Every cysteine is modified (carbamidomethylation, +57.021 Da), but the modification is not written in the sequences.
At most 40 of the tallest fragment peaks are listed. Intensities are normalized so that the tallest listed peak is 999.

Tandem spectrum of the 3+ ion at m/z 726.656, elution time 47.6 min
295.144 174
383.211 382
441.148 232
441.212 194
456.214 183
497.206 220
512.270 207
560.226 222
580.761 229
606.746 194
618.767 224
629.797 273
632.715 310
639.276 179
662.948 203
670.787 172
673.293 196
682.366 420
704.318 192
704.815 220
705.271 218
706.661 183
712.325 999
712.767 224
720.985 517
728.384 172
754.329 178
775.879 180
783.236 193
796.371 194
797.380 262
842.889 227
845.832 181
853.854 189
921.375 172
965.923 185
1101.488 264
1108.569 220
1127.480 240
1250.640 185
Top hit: GMDHFLYGLSDEMK(carb)QAHR, 0.30
Observed mass: 2176.946 Da
What each peak is: 720.985 (precursor-NH3+++), 682.366 (y5+), 383.211 (y3+), 1127.480 (y9-NH3+), 441.148 (b4+), 618.767 (b11++), 796.371 (y6-NH3+), 295.144 (y2-NH3+), 921.375 (b8+)

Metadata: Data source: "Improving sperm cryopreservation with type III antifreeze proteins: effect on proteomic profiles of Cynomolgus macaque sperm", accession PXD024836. Sample details: organism: Macaca fascicularis; material: sperm. Proteins were cut into peptides with trypsin. MS instrument: timsTOF Pro.